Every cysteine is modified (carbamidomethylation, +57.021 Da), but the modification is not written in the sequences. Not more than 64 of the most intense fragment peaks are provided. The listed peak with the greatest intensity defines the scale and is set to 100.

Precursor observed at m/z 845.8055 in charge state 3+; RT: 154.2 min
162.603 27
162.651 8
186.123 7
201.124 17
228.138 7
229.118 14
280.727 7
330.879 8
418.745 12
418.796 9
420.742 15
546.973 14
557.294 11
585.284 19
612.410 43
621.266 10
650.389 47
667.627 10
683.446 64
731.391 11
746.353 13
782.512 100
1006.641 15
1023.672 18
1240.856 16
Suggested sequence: DLENLTGPVNLSTSAQLVAPAVVVK (very likely)
Modified residues: none
Chemical formula: C112H191N29O37
Precursor mass error: -0.4 ppm
From protein: Neurobeachin (lrba, A0A6P6JJ75)
Protein positions: 2080-2104
Peak labels: 201.124 is a2 | 229.118 is b2 | 557.294 is a5 | 585.284 is b5 | 612.410 is y6 | 683.446 is y7 | 782.512 is y8 | 1006.641 is y10-NH3 | 1023.672 is y10

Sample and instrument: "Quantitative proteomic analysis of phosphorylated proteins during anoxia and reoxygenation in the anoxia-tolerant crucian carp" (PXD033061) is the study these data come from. Organism: Carassius carassius. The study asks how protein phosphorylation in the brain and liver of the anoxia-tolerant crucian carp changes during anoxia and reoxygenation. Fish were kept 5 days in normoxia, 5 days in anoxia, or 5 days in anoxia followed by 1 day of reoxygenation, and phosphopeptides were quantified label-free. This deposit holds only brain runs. The sample: material: brain; extract: phosphopeptides (TiO2 enrichment). Digest: trypsin. MS used: Q Exactive.